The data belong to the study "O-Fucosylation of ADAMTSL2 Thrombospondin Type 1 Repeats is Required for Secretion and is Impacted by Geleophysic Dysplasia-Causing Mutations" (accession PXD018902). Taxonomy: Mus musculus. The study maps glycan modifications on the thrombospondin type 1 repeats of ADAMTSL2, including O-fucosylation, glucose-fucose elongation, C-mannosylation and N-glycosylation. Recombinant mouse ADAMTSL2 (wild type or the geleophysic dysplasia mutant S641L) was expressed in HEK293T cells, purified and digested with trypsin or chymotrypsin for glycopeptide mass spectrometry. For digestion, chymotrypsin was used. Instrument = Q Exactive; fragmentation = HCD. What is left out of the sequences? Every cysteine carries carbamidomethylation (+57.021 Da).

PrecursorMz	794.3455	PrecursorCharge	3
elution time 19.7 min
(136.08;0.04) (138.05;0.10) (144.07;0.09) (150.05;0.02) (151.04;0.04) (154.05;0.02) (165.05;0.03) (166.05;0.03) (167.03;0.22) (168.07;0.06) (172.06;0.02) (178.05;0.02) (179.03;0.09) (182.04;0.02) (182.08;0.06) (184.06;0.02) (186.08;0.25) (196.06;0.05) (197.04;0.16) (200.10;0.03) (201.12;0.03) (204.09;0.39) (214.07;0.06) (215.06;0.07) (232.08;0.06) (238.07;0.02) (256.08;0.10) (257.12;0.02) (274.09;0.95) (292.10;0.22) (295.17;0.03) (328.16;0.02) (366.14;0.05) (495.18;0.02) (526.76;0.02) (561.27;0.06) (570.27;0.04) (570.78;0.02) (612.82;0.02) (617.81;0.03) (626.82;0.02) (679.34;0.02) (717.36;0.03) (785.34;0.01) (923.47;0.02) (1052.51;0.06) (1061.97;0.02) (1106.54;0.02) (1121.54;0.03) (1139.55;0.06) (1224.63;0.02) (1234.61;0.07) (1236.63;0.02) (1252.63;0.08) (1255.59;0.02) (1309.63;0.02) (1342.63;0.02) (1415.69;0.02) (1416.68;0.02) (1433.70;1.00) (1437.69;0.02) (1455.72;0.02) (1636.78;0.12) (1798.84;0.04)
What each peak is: y1 at 182.08, y2 at 295.17, y6 at 679.34, y10 at 1106.54, y12 at 1234.61, y12²⁺ at 617.81, b2 at 200.10, b3 at 257.12, b4 at 328.16, b10 at 923.47, b11 at 1052.51, b11²⁺ at 526.76, b12 at 1139.55, b12²⁺ at 570.27, b13 at 1252.63, b13²⁺ at 626.82, b12-H2O at 1121.54, b12-H2O²⁺ at 561.27, a13 at 1224.63, oxonium HexNAc fragment at 138.05, oxonium HexNAc fragment at 144.07, oxonium HexNAc-2H2O at 168.07, oxonium HexNAc-H2O at 186.08, oxonium HexNAc at 204.09, oxonium NeuAc-H2O at 274.09, oxonium NeuAc at 292.10, oxonium HexHexNAc at 366.14, Y0²⁺ at 717.36, Y0 at 1433.70, Y1 at 1636.78, internal-SL at 201.12, imm(Y) at 136.08
Proposed peptide: AQGAPRSSPAESLY, carrying O-linked sugar of composition HexNAc1Hex1NeuAc2 (+947.323 Da) at an undetermined site [0.90]